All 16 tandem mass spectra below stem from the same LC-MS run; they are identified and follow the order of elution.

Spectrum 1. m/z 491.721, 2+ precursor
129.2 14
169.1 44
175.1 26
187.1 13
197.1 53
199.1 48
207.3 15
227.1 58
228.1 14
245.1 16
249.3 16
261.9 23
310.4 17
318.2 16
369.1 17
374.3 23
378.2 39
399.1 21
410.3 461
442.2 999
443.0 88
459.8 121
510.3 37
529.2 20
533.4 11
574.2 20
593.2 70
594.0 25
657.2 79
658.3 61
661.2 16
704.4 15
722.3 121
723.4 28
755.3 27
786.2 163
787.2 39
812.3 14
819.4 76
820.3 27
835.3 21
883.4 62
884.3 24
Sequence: VPEM[+15.9949]TM[+15.9949]SR
Conf.: very high
Fragment assignments: a2 (169.1); y1 (175.1); b2 (197.1); y7++ (442.2); y4 (510.3); b5 (574.2); y5 (657.2); y6 (786.2); y6 isotope (787.2); y7 (883.4); y7 isotope (884.3)

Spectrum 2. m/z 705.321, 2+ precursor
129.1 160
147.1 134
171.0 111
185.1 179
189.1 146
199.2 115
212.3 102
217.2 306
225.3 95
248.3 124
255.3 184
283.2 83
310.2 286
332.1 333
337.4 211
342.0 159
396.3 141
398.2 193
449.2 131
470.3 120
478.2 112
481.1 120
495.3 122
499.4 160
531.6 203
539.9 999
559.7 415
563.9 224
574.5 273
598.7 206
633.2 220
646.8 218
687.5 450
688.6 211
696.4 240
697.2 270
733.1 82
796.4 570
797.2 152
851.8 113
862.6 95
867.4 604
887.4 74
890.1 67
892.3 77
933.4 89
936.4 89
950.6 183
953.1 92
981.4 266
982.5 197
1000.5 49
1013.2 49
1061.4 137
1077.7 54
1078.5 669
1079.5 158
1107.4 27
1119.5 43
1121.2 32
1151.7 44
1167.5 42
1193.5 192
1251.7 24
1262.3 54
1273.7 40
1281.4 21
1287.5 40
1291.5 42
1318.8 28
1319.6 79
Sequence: TDDPNAVQC[+57.0215]VYK
Conf.: very high
Fragment assignments: y1-H2O (129.1); y1 (147.1); a2 (189.1); b2-H2O (199.2); b2 (217.2); y2 (310.2); b3 (332.1); y9++ (539.9); precursor-H2O++ (696.4); y5 (697.2); y6 (796.4); y6 isotope (797.2); y7 (867.4); y8 (981.4); y8 isotope (982.5); y9-NH3 (1061.4); y9 (1078.5); y9 isotope (1079.5); y10 (1193.5); y11-NH3 (1291.5)

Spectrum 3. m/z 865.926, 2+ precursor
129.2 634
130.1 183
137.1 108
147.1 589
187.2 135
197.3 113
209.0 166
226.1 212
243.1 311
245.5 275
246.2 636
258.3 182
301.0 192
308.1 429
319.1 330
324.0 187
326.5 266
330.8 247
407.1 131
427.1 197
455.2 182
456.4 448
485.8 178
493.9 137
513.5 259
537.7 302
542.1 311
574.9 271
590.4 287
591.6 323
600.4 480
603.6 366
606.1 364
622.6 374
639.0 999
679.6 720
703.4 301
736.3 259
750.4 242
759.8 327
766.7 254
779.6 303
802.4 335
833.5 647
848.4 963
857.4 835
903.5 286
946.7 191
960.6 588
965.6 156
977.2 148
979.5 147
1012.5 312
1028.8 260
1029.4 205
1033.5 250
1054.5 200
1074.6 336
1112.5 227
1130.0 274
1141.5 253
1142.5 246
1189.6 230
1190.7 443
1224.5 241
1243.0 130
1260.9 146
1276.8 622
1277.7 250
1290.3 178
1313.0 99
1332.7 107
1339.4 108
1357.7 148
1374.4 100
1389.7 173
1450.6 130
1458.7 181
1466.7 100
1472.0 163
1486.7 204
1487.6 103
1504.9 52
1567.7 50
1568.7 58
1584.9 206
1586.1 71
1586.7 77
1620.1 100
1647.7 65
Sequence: [-17.0265]-QTLESDNKELTNEVK
Conf.: very high
Fragment assignments: y1-H2O (129.2); y1 (147.1); y2 (246.2); b3-H2O (308.1); b4 (455.2); y9++ (537.7); y5 (590.4); y11++ (639.0); y6 (703.4); y13++ (759.8); precursor-H2O++ (857.4); y8 (960.6); y9 (1074.6); b10 (1141.5); y10 (1189.6); y11 (1276.8); y11 isotope (1277.7); b14-NH3 (1567.7); b14-NH3 isotope (1568.7); b14 (1584.9)

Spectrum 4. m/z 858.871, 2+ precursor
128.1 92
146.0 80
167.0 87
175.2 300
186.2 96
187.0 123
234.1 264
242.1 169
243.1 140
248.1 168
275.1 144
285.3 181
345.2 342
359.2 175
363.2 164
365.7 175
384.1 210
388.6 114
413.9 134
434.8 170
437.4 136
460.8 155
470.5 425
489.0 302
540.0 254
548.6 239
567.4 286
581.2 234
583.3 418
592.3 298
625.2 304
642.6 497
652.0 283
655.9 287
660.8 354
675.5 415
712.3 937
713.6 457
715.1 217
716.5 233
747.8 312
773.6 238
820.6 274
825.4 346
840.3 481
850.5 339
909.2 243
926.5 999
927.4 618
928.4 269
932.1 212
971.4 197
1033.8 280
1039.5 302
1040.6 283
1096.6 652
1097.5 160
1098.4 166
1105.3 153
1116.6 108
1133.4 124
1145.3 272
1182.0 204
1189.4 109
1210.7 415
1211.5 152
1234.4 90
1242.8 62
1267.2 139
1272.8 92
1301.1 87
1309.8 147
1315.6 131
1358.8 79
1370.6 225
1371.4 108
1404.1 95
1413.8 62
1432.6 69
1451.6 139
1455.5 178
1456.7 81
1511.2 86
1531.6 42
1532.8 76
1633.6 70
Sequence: GSDSC[+57.0215]NGLTLEGYESK
Conf.: very high
Fragment assignments: b2-NH3 (128.1); y2 (234.1); b3-H2O (242.1); y3 (363.2); y10-H2O++ (540.0); y5 (583.3); y6 (712.3); y7 (825.4); y8 (926.5); y8 isotope (927.4); y9 (1039.5); y10 (1096.6); y10 isotope (1097.5); b11-H2O (1116.6); y11 (1210.7); y11 isotope (1211.5); y12 (1370.6)

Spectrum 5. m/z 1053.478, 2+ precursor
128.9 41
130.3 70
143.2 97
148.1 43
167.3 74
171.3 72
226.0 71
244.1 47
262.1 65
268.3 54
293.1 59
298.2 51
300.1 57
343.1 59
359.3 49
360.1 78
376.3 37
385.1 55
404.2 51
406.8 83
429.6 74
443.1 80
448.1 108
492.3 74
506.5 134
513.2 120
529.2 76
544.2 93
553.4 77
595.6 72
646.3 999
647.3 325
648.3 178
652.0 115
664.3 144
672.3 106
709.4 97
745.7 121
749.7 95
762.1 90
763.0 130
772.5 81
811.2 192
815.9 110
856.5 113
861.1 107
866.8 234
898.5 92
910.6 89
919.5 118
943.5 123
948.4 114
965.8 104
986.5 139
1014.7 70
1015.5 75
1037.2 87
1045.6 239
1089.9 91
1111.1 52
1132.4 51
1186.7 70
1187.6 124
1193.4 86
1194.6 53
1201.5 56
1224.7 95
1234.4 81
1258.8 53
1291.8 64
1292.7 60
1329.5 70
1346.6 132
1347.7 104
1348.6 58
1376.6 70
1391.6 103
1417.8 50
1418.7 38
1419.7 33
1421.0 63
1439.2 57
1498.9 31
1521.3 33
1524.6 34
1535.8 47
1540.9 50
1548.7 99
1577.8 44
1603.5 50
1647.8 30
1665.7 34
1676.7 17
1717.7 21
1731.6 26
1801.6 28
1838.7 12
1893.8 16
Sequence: AVVDGSC[+57.0215]AC[+57.0215]GDASPIPTSVDK
Conf.: very high
Fragment assignments: a2 (143.2); y2-H2O (244.1); y2 (262.1); y3-H2O (343.1); b4 (385.1); y4 (448.1); b6 (529.2); y6 (646.3); y6 isotope (647.3); y14++ (709.4); y8 (856.5); y9 (943.5); y10 (1014.7); y12 (1186.7); y13 (1346.6); y13 isotope (1347.7); y14 (1417.8); y14 isotope (1418.7); y15 (1577.8); a18 (1717.7)

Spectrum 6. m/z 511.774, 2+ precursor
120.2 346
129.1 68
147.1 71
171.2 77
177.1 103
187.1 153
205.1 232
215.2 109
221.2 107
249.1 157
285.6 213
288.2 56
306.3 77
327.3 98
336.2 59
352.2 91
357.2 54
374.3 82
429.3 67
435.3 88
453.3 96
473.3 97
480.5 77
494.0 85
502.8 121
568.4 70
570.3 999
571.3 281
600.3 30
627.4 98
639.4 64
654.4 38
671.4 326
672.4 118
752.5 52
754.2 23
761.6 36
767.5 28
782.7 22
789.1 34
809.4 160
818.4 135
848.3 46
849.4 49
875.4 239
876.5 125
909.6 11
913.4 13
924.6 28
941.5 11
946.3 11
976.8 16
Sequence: FGFTPVQAR
Conf.: very high
Fragment assignments: a2 (177.1); b2-H2O (187.1); b2 (205.1); y5++ (285.6); y6-H2O++ (327.3); y6++ (336.2); b3 (352.2); y3-NH3 (357.2); y3 (374.3); y8-H2O++ (429.3); b4 (453.3); y4 (473.3); precursor-H2O++ (502.8); y5 (570.3); y5 isotope (571.3); y6-NH3 (654.4); y6 (671.4); y6 isotope (672.4); y7 (818.4); b8 (848.3); y8 (875.4); y8 isotope (876.5)

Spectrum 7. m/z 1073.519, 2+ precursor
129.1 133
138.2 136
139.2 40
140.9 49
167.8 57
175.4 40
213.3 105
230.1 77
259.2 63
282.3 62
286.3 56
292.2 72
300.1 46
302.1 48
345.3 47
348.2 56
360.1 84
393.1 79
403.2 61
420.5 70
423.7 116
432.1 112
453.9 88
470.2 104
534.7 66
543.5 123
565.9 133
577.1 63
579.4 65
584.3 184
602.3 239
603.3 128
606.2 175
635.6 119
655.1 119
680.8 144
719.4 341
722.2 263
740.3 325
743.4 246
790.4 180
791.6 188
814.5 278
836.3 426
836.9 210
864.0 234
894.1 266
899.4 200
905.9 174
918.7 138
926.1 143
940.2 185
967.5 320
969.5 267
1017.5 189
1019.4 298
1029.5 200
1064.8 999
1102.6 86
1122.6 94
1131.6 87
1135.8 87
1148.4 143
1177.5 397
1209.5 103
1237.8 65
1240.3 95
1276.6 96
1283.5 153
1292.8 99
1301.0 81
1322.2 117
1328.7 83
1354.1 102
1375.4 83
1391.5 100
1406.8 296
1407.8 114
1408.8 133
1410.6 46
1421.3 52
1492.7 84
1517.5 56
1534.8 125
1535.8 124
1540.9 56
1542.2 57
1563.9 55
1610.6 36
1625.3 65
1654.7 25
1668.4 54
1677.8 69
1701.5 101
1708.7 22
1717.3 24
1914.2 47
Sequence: LVFDHQNDGTTQALGTC[+57.0215]LR
Conf.: very high
Fragment assignments: b3 (360.1); a5 (584.3); y5 (606.2); y6 (719.4); b6 (740.3); y7 (790.4); y15++ (836.9); y16++ (894.1); y17++ (967.5); b8 (969.5); y9 (1019.4); precursor-H2O++ (1064.8); y10-H2O (1102.6); y11 (1177.5); y13 (1406.8); y13 isotope (1407.8); b13-NH3 (1410.6); y14 (1534.8); y14 isotope (1535.8); y15-NH3 (1654.7)

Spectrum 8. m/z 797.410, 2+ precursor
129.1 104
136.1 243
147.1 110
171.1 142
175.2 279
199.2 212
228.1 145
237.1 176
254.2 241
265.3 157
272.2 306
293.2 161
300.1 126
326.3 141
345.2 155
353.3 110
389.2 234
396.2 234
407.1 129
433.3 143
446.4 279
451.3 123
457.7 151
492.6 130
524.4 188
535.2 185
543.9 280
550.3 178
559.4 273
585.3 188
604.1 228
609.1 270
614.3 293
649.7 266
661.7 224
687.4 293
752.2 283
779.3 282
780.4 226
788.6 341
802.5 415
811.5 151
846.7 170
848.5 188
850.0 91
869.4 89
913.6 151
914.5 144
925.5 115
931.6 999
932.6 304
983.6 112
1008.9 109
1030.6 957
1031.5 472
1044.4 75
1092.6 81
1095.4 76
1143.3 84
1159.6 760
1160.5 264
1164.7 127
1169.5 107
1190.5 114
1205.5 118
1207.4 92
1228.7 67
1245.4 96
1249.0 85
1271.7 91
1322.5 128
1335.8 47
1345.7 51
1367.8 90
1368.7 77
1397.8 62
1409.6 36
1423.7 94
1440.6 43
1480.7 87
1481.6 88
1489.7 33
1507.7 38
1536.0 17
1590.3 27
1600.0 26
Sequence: LGTYEVEDQITAVR
Conf.: very high
Fragment assignments: imm Y (136.1); b2 (171.1); y1 (175.2); b3-H2O (254.2); b3 (272.2); y3 (345.2); y4 (446.4); y5 (559.4); y6 (687.4); precursor-H2O++ (788.6); y7 (802.5); y8-H2O (913.6); y8 (931.6); y8 isotope (932.6); y9 (1030.6); y9 isotope (1031.5); y10 (1159.6); y10 isotope (1160.5); y12 (1423.7); y13 (1480.7); y13 isotope (1481.6)

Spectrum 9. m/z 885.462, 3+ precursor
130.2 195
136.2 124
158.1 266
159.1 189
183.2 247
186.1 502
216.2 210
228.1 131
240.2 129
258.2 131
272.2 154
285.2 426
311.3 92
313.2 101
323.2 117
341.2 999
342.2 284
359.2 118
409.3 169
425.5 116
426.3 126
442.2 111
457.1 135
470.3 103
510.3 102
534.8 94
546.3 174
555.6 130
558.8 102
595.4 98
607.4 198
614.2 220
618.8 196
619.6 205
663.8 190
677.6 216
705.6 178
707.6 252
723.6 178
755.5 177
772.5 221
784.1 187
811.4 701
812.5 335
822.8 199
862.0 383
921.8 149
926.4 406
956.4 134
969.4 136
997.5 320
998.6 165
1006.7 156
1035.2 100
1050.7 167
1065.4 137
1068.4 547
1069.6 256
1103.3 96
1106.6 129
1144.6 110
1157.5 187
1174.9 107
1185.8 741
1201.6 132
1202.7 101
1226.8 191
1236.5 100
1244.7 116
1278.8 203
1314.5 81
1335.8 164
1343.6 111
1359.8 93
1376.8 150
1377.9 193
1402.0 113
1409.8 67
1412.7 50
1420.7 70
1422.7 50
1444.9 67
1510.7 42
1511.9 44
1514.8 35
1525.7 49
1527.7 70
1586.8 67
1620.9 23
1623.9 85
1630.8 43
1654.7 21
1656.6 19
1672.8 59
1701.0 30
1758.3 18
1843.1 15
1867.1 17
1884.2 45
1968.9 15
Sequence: NAVGTISKPSYNSGPIAALDEVEPPK
Conf.: very high
Fragment assignments: imm Y (136.2); a2 (158.1); b2 (186.1); b3 (285.2); y3-H2O (323.2); y3 (341.2); y4 (470.3); y10++ (534.8); b19++ (921.8); y8 (926.4); y9 (997.5); y9 isotope (998.6); y19++ (1006.7); y10 (1068.4); y10 isotope (1069.6); y21++ (1106.6); b23++ or y22++ (1157.5); y23++ (1185.8); y12 (1278.8); y13 (1335.8); b14 (1376.8); y14 (1422.7); b16 (1586.8)

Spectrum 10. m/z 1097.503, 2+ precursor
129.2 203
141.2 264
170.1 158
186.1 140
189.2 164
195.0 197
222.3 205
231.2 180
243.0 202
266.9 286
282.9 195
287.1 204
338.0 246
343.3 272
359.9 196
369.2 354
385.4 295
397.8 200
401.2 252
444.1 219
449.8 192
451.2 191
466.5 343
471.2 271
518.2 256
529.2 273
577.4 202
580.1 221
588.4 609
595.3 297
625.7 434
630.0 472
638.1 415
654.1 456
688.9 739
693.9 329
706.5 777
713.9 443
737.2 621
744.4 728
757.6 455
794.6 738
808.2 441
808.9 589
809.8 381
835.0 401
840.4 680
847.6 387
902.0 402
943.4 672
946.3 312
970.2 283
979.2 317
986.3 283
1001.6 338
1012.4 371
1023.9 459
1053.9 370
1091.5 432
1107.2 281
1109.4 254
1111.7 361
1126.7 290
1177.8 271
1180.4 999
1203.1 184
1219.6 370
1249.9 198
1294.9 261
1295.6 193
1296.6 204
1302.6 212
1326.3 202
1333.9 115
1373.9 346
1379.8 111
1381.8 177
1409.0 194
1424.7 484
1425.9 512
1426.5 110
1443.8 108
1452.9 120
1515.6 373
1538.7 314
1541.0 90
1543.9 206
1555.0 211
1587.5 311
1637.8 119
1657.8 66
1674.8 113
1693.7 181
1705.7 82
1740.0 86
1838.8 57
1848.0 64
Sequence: AGGGIGDEIEDPAGDPYELYR
Conf.: high
Fragment assignments: b2 (129.2); b3 (186.1); b4 (243.0); y2 or b5-H2O (338.0); y3 (451.2); y4 (580.1); y6 (840.4); y8 (1012.4); b12 (1111.7); y10 (1180.4); y11 (1295.6); y12 (1424.7); y12 isotope (1425.9)

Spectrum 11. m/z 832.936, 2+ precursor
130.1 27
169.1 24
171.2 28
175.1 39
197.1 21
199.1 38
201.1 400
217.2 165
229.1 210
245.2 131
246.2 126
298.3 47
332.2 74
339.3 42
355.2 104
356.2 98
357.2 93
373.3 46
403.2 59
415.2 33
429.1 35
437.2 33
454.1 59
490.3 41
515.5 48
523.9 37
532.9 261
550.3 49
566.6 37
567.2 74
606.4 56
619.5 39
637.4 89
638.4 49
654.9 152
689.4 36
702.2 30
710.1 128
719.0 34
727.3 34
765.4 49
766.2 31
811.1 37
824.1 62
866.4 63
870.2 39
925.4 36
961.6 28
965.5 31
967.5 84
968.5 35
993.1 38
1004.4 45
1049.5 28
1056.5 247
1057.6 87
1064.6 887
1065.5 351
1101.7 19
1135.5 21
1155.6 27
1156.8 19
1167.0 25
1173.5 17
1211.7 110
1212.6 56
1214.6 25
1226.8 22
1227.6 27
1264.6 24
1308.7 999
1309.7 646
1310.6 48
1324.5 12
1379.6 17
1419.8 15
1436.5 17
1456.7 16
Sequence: DLQPFPTTQSLVYR
Conf.: very high
Fragment assignments: y1 (175.1); a2 (201.1); b2 (229.1); b3-H2O (339.3); b3 (357.2); b4 (454.1); y9++ (532.9); y4 (550.3); y10++ (606.4); y5 (637.4); y5 isotope (638.4); y11++ (654.9); y12-H2O++ (710.1); y12++ (719.0); y6 (765.4); y7 (866.4); y8 (967.5); y8 isotope (968.5); y9 (1064.6); y9 isotope (1065.5); y10 (1211.7); y10 isotope (1212.6); y11 (1308.7); y11 isotope (1309.7)

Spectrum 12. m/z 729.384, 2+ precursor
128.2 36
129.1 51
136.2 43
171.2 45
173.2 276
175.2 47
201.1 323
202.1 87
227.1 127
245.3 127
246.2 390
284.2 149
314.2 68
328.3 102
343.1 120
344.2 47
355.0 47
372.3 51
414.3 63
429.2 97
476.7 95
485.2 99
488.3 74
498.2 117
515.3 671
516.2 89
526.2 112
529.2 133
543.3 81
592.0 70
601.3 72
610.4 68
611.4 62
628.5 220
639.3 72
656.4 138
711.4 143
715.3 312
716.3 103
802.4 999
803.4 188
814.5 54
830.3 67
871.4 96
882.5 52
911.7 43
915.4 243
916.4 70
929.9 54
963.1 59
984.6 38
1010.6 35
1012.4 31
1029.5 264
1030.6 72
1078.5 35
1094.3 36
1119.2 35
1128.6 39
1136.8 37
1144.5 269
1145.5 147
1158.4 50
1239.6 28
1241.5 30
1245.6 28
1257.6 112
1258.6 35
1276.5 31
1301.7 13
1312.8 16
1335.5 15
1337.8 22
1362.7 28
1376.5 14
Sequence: SLLDNLSSLPGDAR
Conf.: very high
Fragment assignments: a2 (173.2); y1 (175.2); b2 (201.1); y2 (246.2); b3 (314.2); y3-H2O (343.1); b4 (429.2); y5-NH3 (498.2); y5 (515.3); y5 isotope (516.2); b5-NH3 (526.2); b5 (543.3); y6-H2O (610.4); y6 or a6 (628.5); b6-NH3 (639.3); b6 (656.4); y7 (715.3); y7 isotope (716.3); y8 (802.4); y8 isotope (803.4); b8 (830.3); y9 (915.4); y9 isotope (916.4); y10 (1029.5); y10 isotope (1030.6); y11 (1144.5); y11 isotope (1145.5); y12-H2O (1239.6); y12 (1257.6); y12 isotope (1258.6)

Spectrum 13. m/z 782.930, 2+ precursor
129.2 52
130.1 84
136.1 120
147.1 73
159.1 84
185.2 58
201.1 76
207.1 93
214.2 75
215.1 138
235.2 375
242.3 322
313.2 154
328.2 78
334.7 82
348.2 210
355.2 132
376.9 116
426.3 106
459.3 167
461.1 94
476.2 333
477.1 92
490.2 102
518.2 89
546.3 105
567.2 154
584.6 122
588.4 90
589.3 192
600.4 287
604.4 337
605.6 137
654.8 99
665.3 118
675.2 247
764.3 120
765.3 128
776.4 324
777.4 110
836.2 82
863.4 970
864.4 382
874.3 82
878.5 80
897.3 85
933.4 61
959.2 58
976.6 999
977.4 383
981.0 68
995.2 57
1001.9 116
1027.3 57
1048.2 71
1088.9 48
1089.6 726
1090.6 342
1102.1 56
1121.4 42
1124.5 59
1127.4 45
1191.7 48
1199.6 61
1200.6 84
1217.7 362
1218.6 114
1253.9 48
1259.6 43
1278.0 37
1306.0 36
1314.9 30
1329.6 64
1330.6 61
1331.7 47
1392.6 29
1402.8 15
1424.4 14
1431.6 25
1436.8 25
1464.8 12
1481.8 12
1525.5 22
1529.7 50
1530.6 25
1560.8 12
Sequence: YAIQLISTAGLVC[+57.0215]R
Conf.: very high
Fragment assignments: a2 (207.1); b2 (235.2); b3 (348.2); b4-NH3 (459.3); b4 (476.2); b4 isotope (477.1); b5 (589.3); y11-H2O++ (600.4); y5 (604.4); y6 (675.2); y7 (776.4); y7 isotope (777.4); y8 (863.4); y8 isotope (864.4); a9 (933.4); y9 (976.6); y9 isotope (977.4); y10 (1089.6); y10 isotope (1090.6); y11-H2O (1199.6); y11-NH3 (1200.6); y11 (1217.7); y11 isotope (1218.6)

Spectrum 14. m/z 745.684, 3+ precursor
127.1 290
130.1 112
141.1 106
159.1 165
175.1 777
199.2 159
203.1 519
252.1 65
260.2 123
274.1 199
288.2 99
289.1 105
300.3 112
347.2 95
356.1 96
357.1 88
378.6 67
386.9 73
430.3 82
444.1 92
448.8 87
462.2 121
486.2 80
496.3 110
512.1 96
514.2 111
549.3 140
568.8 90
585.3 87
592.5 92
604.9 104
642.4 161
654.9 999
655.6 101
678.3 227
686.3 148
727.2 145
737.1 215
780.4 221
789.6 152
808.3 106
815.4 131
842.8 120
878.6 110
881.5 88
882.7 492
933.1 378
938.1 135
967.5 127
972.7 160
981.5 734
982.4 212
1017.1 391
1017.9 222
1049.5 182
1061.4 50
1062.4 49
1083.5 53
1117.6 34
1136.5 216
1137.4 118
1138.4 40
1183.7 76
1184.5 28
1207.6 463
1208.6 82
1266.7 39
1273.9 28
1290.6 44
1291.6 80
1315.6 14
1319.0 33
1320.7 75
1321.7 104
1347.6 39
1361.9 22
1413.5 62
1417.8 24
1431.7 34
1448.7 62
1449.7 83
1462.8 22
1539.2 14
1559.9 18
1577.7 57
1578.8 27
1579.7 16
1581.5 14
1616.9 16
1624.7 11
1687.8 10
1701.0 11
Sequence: AMAPTWEQLASSFEHSDSIK
Conf.: very high
Fragment assignments: y1-NH3 (130.1); imm W (159.1); a2 (175.1); b2 (203.1); y2 (260.2); b3 (274.1); y3 (347.2); y4 (462.2); y5 (549.3); y10++ (568.8); y17+++ (654.9); y18+++ (678.3); y6 (686.3); y14-H2O++ (780.4); y14++ (789.6); y7 (815.4); b16-H2O++ (878.6); y15++ (882.7); y16++ (933.1); y17-H2O++ (972.7); y17++ (981.5); y18++ (1017.1); y9 (1049.5); y10 (1136.5); y10 isotope (1137.4); y11 (1207.6); y11 isotope (1208.6); y12 (1320.7); y13-NH3 (1431.7); y13 (1448.7); y14 (1577.7); y14 isotope (1578.8)

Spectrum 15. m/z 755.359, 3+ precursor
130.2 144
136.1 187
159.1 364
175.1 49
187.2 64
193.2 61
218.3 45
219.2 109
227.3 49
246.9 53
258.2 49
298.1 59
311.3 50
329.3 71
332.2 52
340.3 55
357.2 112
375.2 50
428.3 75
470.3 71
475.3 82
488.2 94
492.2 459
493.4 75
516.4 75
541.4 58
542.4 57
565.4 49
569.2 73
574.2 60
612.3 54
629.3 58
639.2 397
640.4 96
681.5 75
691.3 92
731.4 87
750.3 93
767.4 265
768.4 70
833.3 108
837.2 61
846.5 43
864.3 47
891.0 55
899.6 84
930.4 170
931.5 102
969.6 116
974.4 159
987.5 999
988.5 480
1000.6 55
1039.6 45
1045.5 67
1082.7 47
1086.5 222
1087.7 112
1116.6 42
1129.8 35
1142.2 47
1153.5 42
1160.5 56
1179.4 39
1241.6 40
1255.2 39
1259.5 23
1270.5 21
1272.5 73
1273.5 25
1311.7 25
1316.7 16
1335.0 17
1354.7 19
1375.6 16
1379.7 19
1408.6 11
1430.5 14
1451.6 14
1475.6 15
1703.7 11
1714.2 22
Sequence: VGSIMVSC[+57.0215]GTWVGYQFPGYR
Conf.: very high
Fragment assignments: imm Y (136.1); imm W (159.1); y1 (175.1); b4 (357.2); b5 (488.2); y4 (492.2); y5 or b12++ (639.2); y6-NH3 (750.3); y6 (767.4); y6 isotope (768.4); y7 (930.4); y7 isotope (931.5); b10-H2O (974.4); y8 (987.5); y8 isotope (988.5); y9 (1086.5); y9 isotope (1087.7); b11-H2O (1160.5); b12-H2O (1259.5); y10 (1272.5); y10 isotope (1273.5)

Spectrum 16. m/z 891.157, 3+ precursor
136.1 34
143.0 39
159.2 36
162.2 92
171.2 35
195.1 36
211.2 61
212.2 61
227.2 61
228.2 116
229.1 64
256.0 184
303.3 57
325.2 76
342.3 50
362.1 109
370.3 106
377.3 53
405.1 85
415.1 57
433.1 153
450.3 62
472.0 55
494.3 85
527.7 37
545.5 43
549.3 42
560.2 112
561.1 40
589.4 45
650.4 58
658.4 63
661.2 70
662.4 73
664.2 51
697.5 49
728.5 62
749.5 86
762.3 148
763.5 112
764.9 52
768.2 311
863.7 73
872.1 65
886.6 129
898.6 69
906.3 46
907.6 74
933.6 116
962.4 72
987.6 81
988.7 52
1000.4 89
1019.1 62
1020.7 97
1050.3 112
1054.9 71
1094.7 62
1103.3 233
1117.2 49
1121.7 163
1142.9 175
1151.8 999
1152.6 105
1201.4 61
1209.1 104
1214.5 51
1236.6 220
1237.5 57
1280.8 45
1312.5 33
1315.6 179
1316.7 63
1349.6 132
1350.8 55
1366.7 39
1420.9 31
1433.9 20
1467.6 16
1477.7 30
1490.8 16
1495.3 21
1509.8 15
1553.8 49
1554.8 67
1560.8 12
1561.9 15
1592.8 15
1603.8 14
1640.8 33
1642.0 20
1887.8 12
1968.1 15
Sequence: AALNPPALAVLSHTPSGATQTIAWVGK
Conf.: very high
Fragment assignments: b2 (143.0); imm W (159.2); a3 (228.2); b3 (256.0); y3 (303.3); b4 (370.3); b5-NH3 (450.3); y5 (560.2); y5 isotope (561.1); y13++ (658.4); y23+++ (768.2); y19++ (962.4); b21++ (1000.4); y20++ (1019.1); y21++ (1054.9); y22++ (1103.3); y23-H2O++ or y23-NH3++ (1142.9); y23++ (1151.8); y24++ (1209.1); y13 (1315.6); y13 isotope (1316.7); y15 (1553.8); y16 (1640.8); y16 isotope (1642.0)

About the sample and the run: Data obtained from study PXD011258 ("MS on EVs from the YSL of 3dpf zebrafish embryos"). The sample under study is from Danio rerio. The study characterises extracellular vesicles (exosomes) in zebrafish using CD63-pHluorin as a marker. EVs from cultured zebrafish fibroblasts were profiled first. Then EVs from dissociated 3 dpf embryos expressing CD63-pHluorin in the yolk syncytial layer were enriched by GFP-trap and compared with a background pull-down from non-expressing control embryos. Proteolytic enzyme: trypsin. How were the spectra acquired? On LTQ Orbitrap, using HCD. Fragment tolerance: 0.5 m/z.